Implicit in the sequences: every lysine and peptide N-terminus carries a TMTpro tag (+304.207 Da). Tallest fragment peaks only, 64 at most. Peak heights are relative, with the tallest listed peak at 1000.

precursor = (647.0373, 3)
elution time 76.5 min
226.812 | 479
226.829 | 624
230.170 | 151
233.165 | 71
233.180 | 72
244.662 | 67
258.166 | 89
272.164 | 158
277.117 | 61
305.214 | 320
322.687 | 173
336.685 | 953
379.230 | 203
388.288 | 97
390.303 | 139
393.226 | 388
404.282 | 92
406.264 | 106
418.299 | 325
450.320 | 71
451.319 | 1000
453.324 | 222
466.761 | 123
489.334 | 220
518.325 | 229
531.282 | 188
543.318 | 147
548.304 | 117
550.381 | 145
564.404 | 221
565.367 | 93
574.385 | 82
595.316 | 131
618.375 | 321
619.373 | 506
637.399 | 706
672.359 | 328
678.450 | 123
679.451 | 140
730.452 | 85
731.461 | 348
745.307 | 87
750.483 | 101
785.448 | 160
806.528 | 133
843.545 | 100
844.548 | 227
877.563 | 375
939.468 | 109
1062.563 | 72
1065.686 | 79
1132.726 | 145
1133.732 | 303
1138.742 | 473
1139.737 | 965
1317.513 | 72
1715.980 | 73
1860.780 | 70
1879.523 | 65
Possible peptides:
1. THEIFEQIWK (high)
Modified residues: only the fixed ones; Molecular formula: C79[13C]14H141N17[15N]4O23; Monoisotopic mass: 1938.0860 Da; Precursor mass error: +2.1 ppm; Share of listed intensity explained: 35%; Bond coverage: 9 of 9; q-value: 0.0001; Protein: ABC-type organic solvent resistance transporter, permease protein (Bd3805, Q6MGW4); Location: 32-41; Species: Bdellovibrio bacteriovorus; Residues the ladder does not order: none
Explained peaks:
- 451.32: y1+
- 637.40: y2+
- 750.48: y3+
- 406.26: b1+
- 543.32: b2+
- 272.16: b2++
- 672.36: b3+
- 336.69: b3++
- 785.45: b4+
- 393.23: b4++
- 466.76: b5++
- 531.28: b6++
- 595.32: b7++
- 305.21: cleaved tag

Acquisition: Organism(s): Bdellovibrio bacteriovorus HD100. Protease used: trypsin. Run on Orbitrap Fusion Lumos.